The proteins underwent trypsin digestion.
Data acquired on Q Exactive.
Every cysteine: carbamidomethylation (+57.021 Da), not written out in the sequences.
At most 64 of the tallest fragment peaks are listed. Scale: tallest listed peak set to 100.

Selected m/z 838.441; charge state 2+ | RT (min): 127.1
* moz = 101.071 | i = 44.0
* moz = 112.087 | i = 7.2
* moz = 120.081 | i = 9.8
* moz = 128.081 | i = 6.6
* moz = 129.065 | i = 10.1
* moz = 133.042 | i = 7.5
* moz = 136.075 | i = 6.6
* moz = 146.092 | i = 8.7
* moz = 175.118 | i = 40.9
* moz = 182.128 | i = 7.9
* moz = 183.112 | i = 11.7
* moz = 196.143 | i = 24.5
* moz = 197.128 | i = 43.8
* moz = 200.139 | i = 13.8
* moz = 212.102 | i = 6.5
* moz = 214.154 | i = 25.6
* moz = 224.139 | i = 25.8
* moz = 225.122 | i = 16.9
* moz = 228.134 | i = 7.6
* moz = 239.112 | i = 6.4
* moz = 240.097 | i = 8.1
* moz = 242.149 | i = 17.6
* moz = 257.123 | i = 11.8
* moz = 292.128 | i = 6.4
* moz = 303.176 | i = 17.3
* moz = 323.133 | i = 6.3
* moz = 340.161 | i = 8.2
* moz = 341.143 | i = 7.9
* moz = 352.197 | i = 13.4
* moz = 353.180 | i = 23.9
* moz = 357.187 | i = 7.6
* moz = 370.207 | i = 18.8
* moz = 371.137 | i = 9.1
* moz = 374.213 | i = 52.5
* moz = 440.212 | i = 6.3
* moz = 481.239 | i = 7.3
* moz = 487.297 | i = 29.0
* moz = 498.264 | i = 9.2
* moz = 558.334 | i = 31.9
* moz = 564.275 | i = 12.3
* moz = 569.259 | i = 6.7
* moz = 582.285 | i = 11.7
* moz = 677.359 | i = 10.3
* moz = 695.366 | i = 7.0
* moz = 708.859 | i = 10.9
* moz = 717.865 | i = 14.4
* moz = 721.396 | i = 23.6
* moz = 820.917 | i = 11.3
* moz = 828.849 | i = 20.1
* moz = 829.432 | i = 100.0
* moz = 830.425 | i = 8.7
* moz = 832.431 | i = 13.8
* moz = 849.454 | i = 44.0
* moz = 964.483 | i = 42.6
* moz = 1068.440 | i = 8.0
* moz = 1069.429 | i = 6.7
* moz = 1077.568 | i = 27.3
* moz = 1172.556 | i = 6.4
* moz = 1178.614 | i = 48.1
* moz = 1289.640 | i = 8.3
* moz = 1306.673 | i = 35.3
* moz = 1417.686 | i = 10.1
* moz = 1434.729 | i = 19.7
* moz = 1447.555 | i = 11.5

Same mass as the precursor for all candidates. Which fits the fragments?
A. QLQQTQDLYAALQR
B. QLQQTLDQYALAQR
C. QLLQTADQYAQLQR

Answer: B (QLQQTLDQYALAQR). For the b and y ions, the match counts are 13 for A, 16 for B and 5 for C.

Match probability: 99%
Annotation: 175.118 = y1 | 303.176 = y2 | 374.213 = y3 | 487.297 = y4 | 558.334 = y5 | 721.396 = y6 | 849.454 = y7 | 964.483 = y8 | 1077.568 = y9 | 1178.614 = y10 | 1306.673 = y11 | 1434.729 = y12 | 717.865 = y12^2+ | 242.149 = b2 | 370.207 = b3 | 498.264 = b4 | 357.187 = y3-NH3 | 832.431 = y7-NH3 | 1289.640 = y11-NH3 | 708.859 = y12-H2O^2+ | 224.139 = b2-H2O | 225.122 = b2-NH3 | 352.197 = b3-H2O | 353.180 = b3-NH3 | 481.239 = b4-NH3 | 582.285 = b5-NH3 | 695.366 = b6-NH3 | 1172.556 = b10-NH3 | 101.071 = a1 | 214.154 = a2 | 829.432 = parent-H2O^2+ | 257.123 = int QQ | 292.128 = int QY | 112.087 = immonium R-NH3 | 136.075 = immonium Y